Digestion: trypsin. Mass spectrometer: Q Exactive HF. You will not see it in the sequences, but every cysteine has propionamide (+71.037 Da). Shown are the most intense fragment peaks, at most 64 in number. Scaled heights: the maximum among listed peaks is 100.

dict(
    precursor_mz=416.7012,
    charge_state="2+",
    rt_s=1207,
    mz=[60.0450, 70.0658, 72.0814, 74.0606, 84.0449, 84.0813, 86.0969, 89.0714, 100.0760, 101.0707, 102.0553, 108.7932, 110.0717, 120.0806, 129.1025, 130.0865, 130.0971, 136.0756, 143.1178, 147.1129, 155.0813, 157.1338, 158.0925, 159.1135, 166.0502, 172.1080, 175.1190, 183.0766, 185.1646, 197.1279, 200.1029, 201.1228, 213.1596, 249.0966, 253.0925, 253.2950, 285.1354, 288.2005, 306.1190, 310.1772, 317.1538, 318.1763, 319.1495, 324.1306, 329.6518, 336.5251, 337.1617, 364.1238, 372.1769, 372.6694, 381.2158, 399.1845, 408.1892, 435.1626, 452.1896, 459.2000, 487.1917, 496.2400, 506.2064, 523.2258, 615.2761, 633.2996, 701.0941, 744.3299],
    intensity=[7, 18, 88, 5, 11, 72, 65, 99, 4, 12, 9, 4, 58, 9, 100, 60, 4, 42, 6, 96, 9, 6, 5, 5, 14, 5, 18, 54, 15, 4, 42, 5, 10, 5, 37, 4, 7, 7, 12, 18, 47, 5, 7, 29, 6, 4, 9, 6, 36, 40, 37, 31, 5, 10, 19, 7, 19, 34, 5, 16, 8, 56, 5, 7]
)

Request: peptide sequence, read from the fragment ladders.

Taking the precursor at m/z 416.7012 with its charge of 2+, we get a neutral mass of 831.388 Da.

y ladder, read from the C-terminal end, beginning with water plus a proton (19.018):
y1 147.1129: +128.0951 = K
y2 310.1772: +163.0643 = Y
y3 381.2158: +71.0386 = A
y4 496.2400: +115.0242 = D
y5 633.2996: +137.0596 = H
Interval from the last y ion to the full peptide (MH+): 199.10 = a gap that may be A + Q (this step gives no order)

b ladder, starting at 1.007 for a proton, read from the N-terminus:
b2 200.1029: +199.0956 = a gap that may be A + Q (this step gives no order)
b3 337.1617: +137.0588 = H
b4 452.1896: +115.0279 = D
b5 523.2258: +71.0362 = A
(MH+ - H2O) less the final b ion: 291.16 = a gap that may be K + Y (this step gives no order)

These singly charged ions give only part of the sequence: [199.0956]HDAYK.

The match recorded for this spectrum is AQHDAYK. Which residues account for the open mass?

- AQ: calculated 199.096, observed 199.0956
Its calculated mass is 831.388 Da, and the precursor gives 831.388.

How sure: high
Fragment assignments: y(1)-H2O (129.1025) | y(1) (147.1129) | Imm-K-NH3 (84.0813) | y(1)-NH3 (130.0865) | Imm-H (110.0717) | y(5) (633.2996) | b(2)-NH3 (183.0766) | y(5)^2+ (317.1538) | Imm-Y (136.0756) | b(2) (200.1029) | y(6)-NH3^2+ (372.6694) | int. HD (253.0925) | y(3) (381.2158) | y(6)-H2O^2+ (372.1769) | y(4) (496.2400) | int. HDA (324.1306) | b(4) (452.1896) | int. HDAY (487.1917) | y(2) (310.1772) | b(5) (523.2258) | Imm-Q (101.0707) | Imm-Q-NH3 (84.0449) | b(4)-NH3 (435.1626) | b(3) (337.1617) | y(6)-NH3 (744.3299) | b(3)-H2O (319.1495) | a(2) (172.1080) | prec-NH3^2+ (408.1892)